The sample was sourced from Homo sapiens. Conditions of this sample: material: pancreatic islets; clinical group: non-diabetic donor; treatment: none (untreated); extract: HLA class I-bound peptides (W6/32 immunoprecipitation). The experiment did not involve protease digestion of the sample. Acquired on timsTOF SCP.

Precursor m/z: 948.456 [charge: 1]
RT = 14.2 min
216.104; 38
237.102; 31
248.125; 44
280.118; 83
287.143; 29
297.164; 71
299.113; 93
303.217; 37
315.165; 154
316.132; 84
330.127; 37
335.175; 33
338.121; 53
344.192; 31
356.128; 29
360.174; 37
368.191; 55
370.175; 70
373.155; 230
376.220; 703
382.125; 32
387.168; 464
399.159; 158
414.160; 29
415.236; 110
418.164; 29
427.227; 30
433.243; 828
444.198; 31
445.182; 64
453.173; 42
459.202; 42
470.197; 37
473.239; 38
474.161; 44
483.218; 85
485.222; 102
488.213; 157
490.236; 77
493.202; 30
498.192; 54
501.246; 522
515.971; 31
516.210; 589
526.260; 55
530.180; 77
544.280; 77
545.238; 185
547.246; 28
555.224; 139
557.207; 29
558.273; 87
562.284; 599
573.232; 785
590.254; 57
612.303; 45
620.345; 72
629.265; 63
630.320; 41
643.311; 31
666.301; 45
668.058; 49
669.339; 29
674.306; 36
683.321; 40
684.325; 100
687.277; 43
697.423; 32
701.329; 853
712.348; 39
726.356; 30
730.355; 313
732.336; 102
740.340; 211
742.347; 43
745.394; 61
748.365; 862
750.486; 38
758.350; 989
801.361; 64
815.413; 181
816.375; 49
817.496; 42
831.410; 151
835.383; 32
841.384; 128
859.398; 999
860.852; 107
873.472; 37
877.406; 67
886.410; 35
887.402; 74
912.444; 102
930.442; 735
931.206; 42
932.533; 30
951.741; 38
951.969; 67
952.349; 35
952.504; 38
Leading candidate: AEWEGKGTA
Chance of being right: 0.99
Modifications: none; Chemical formula: C41H61N11O15; Calculated monoisotopic mass: 947.4349 Da; Explained intensity: 74%; Backbone bonds with an ion: 8 of 8; Protein match: WD repeat-containing protein 26 (WDR26, Q9H7D7); Protein positions: 269-277; Organism: Homo sapiens; Order not shown by the fragments: none
Peak annotations: 248.125 y3, 315.165 internal EGK, 316.132 internal EW, 344.192 internal GKGT, 373.155 internal WEG, 376.220 y4, 387.168 b3, 415.236 y5-H2O, 433.243 y5, 488.213 a4, 501.246 internal WEGK, 516.210 b4, 544.280 y6-H2O, 545.238 a5, 555.224 b5-H2O, 562.284 y6, 573.232 b5, 683.321 b6-H2O, 701.329 b6, 730.355 y7-H2O, 740.340 b7-H2O, 748.365 y7, 758.350 b7, 831.410 a8, 841.384 b8-H2O, 859.398 b8, 877.406 y8, 930.442 parent-H2O